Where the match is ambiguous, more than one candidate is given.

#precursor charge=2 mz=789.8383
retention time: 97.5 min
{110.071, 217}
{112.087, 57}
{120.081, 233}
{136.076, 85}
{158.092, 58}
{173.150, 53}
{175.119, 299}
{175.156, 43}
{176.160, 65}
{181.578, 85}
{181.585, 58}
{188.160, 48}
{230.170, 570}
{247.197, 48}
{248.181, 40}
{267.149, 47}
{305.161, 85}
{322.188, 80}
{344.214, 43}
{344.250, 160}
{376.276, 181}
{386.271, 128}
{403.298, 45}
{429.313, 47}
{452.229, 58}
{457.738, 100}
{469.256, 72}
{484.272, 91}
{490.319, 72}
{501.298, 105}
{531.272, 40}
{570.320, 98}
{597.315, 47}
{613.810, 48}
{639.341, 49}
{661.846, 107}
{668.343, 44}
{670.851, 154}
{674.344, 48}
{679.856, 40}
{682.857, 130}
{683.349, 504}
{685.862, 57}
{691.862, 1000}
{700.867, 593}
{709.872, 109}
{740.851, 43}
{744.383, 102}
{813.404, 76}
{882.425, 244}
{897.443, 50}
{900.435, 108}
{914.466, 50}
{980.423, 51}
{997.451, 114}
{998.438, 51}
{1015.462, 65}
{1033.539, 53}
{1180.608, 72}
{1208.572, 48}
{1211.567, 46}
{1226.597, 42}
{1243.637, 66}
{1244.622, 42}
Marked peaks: y1 at 175.119, y2 at 322.188, y3 at 469.256, y4 at 597.315, y5 at 744.383, b1 at 386.271, b2 at 501.298, y1-17 at 158.092, y2-17 at 305.161, y3-17 at 452.229, y6-98 at 813.404, b2-17 at 484.272, b3-98 at 570.320, precursor-98^2 at 740.851, immonium R-17 at 112.087, immonium F at 120.081, whole tag at 230.170
Assignment: [+229.1629]-RDS[+79.9663]S[+79.9663]FQFFR (almost certain, 99%)
Chemical formula: C62[13C]4H98N17[15N]O23P2; Calculated mass: 1577.6632 Da; Mass error: -0.7 ppm; Intensity explained: 29%; From protein: Trafficking protein particle complex subunit 8, putative (PF3D7_0505100, Q8I451); Residues: 810-818; Observed mass: 1577.662 Da

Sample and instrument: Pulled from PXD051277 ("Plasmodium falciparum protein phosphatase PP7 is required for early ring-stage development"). This one is from Plasmodium falciparum 3D7. The sample: strain: 3D7 DiCre PP7-HA:loxP; material: schizonts (saponin-lysed parasite pellet); medium: RPMI 1640 with Albumax II in human erythrocytes; extract: SMOAC phosphopeptide enrichment, basic reversed-phase fractionation; tmt channels: vehicle (DMSO) vs rapamycin-induced PP7 disruption, 5 each; fraction: fraction 4. The peptides result from digestion with trypsin. Note that the data were acquired on Orbitrap Eclipse with HCD fragmentation.